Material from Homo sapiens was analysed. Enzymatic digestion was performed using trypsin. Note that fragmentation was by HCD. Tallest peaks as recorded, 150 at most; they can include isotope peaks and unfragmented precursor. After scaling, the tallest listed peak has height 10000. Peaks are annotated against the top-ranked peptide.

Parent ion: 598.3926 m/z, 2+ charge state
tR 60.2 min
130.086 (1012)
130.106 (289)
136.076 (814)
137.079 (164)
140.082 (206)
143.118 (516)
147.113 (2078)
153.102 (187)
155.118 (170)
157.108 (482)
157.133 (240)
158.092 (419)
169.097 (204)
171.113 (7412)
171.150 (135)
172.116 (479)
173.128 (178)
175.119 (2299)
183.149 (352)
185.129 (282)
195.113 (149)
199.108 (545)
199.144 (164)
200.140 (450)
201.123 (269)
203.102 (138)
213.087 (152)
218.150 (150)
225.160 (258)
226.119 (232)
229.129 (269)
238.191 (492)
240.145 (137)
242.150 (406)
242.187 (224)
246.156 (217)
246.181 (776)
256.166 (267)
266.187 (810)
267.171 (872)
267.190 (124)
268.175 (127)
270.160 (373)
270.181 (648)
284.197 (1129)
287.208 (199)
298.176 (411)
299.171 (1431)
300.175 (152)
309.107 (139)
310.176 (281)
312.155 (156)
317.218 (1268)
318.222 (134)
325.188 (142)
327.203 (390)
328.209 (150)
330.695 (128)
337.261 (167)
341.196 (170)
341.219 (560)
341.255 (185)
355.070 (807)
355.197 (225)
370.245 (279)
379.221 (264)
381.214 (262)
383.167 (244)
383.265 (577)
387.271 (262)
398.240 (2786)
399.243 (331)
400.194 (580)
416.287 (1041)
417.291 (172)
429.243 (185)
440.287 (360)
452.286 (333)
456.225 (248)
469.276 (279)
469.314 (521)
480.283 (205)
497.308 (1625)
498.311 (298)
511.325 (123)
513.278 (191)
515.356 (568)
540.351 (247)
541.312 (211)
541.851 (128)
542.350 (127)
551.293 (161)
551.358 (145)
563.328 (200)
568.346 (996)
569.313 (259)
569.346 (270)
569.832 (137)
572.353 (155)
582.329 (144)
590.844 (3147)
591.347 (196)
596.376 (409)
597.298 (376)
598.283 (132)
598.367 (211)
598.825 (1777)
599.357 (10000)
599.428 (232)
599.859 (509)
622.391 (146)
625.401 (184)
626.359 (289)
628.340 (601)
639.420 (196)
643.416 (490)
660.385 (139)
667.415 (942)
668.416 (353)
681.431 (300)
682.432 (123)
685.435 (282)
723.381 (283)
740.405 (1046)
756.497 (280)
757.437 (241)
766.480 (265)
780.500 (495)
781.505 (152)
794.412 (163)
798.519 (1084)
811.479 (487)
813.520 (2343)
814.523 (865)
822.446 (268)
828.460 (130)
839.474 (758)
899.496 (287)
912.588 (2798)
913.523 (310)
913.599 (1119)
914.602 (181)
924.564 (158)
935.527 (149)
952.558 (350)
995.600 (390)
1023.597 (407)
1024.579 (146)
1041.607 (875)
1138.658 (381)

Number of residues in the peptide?
11 residues in total.

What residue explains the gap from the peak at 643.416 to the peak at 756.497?
With a residue mass of 113.084, leucine or isoleucine (L/I) matches the gap of 113.081.

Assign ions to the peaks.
[(147.113, "y1"), (246.181, "y2"), (317.218, "y3"), (416.287, "y4"), (515.356, "y5"), (643.416, "y6"), (756.497, "y7"), (813.520, "y8"), (912.588, "y9"), (284.197, "b2"), (383.265, "b3"), (440.287, "b4"), (681.431, "b6"), (341.219, "b6 2+"), (780.500, "b7"), (130.086, "y1-NH3"), (266.187, "b2-H2O"), (267.171, "b2-NH3"), (270.181, "internal-VGL"), (299.171, "internal-GLQ"), (327.203, "internal-QVV"), (398.240, "internal-VGLQ"), (267.190, "b2-H2O isotope"), (268.175, "b2-NH3 isotope"), (300.175, "internal-GLQ isotope"), (318.222, "y3 isotope"), (328.209, "internal-QVV isotope"), (399.243, "internal-VGLQ isotope"), (417.291, "y4 isotope"), (682.432, "b6 isotope"), (781.505, "b7 isotope"), (814.523, "y8 isotope"), (913.599, "y9 isotope"), (914.602, "y9 2nd isotope")]

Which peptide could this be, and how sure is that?
1. [+42.0106]-LKVGLQVVAVK, probability 99%